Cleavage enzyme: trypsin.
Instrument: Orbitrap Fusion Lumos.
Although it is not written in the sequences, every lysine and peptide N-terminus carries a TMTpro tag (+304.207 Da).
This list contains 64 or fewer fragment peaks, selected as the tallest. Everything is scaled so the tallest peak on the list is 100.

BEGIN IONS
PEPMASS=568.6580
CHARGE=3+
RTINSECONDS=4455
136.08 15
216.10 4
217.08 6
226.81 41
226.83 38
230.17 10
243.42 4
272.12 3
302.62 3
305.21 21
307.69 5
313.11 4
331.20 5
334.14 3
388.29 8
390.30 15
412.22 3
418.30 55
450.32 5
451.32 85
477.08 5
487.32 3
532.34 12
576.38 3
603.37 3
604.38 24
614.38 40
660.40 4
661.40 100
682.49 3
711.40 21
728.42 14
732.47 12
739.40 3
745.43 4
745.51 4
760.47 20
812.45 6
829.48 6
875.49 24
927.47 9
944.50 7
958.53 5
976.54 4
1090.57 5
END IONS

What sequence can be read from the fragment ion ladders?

The precursor m/z of 568.6580 at charge 3+ translates to a neutral mass of 1702.952 Da.

Stepping through the y ions from the C-terminus, beginning from water plus a proton (19.018):
y1 451.32: +432.30 = K(+304.21)
y2 614.38: +163.06 = Y
y3 728.42: +114.04 = N
y4 829.48: +101.06 = T
y5 944.50: +115.02 = D
Gap from the last y ion to MH+: 759.46 = a gap that this step does not resolve

b ions read from the N-terminal end; the starting point is a proton (1.007):
b1 418.30: +417.29 = L/I with the terminal +304.21
b2 604.38: +186.08 = W
b3 661.40: +57.02 = G
b4 760.47: +99.07 = V
b5 875.49: +115.02 = D
b6 976.54: +101.05 = T
b7 1090.57: +114.03 = N
End of the b ladder to MH+ - H2O: 595.38 = a gap, perhaps K(+304.21) + Y

We match the spectrum to LWGVDTNYK, calculated mass 1702.954 Da. Telling L from I takes more than these masses.

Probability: 99%
Labelled peaks:
| m/z | ion |
|---|---|
| 136.08 | immonium Y |
| 216.10 | int. TN |
| 217.08 | int. DT |
| 272.12 | int. GVD |
| 305.21 | cleaved tag |
| 307.69 | y2^2 |
| 390.30 | a1 |
| 418.30 | b1 |
| 451.32 | y1 |
| 576.38 | a2 |
| 604.38 | b2 |
| 614.38 | y2 |
| 661.40 | b3 |
| 711.40 | y3-NH3 |
| 728.42 | y3 |
| 732.47 | a4 |
| 760.47 | b4 |
| 812.45 | y4-NH3 |
| 829.48 | y4 |
| 875.49 | b5 |
| 927.47 | y5-NH3 |
| 944.50 | y5 |
| 958.53 | b6-H2O |
| 976.54 | b6 |
| 1090.57 | b7 |